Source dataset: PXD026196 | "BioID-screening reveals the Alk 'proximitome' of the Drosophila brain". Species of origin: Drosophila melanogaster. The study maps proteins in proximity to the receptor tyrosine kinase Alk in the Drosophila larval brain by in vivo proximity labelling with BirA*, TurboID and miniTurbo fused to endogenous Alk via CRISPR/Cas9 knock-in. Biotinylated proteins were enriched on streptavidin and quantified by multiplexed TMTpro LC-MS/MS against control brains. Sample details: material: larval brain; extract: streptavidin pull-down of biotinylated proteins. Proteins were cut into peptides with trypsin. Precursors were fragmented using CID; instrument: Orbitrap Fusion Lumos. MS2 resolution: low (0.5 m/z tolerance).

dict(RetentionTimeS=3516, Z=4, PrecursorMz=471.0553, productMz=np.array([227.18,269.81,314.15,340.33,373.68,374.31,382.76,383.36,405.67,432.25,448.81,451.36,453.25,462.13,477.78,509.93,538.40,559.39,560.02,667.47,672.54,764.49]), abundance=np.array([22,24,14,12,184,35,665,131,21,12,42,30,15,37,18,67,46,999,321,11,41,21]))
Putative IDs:
1) [+304.2071]-K[+304.2071]LPAVPESK[+304.2071] (very high)
Mods: a TMTpro tag on the N-terminus, a TMTpro tag on K1 and a TMTpro tag on K9
Formula: C68[13C]21H152N14[15N]6O22
Monoisotopic mass: 1880.1917 Da
Precursor mass error: +0.2 ppm
From protein: Large ribosomal subunit protein uL30 (RpL7, P32100)
Taxon: Drosophila melanogaster
Order taken from the database: K1-A4
Fragment annotation:
| m/z | ion |
|---|---|
| 269.81 | y2++ |
| 373.68 | y4-H2O++ |
| 382.76 | y4++ |
| 451.36 | y1+ |
| 509.93 | b4++ |
| 538.40 | y2+ |
| 559.39 | b5++ |
| 667.47 | y3+ |
| 672.54 | b7++ |
| 764.49 | y4+ |